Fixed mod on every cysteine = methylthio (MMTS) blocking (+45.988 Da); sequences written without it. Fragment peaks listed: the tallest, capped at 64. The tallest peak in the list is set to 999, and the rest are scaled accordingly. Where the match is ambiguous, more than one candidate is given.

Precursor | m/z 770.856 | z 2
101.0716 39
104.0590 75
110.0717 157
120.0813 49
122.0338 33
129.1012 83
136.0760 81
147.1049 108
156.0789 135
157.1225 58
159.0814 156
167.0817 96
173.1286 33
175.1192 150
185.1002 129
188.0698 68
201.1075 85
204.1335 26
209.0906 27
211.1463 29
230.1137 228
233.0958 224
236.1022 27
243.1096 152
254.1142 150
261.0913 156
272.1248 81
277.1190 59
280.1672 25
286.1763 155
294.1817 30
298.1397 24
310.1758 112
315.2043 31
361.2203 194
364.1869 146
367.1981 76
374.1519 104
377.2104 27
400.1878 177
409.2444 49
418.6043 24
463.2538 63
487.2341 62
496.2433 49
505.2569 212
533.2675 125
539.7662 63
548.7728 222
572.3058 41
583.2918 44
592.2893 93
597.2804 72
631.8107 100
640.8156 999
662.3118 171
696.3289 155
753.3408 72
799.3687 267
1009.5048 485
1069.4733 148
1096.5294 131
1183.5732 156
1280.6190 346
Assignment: MEPSSPLHEGDSVR
Conf.: confident
Calculated mass: 1539.6988 Da | Explained intensity: 61% | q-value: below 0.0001 | Measured neutral mass: 1539.697 Da | Residues whose order the peaks leave open: M1-E2, P6-L7, G10-D11, S12-V13
Ion assignments:
- y12++, 640.8156
- y9, 1009.5048
- y12, 1280.6190
- y7, 799.3687
- a2, 233.0958
- y10++, 548.7728
- y9++, 505.2569
- y3, 361.2203
- y7++, 400.1878
- y6, 662.3118
- imm H, 110.0717
- b2, 261.0913
- y11, 1183.5732
- y13-H2O++, 696.3289
- y1, 175.1192
- int(PSS-H2O), 254.1142
- y10, 1096.5294
- y5, 533.2675
- y12-H2O++, 631.8107
- y11++, 592.2893
- int(PSS), 272.1248
- y10-H2O++, 539.7662
- int(PL), 211.1463

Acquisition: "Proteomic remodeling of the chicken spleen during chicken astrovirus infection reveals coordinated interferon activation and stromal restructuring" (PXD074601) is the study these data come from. The sample was obtained from Gallus gallus. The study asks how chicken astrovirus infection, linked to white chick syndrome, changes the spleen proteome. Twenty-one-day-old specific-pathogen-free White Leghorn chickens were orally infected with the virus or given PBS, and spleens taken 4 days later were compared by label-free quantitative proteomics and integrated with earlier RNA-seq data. Sample details: strain: specific-pathogen-free White Leghorn; material: spleen; time: 4 days post-infection. Proteins were subjected to digestion with trypsin. Acquisition was done on Q Exactive.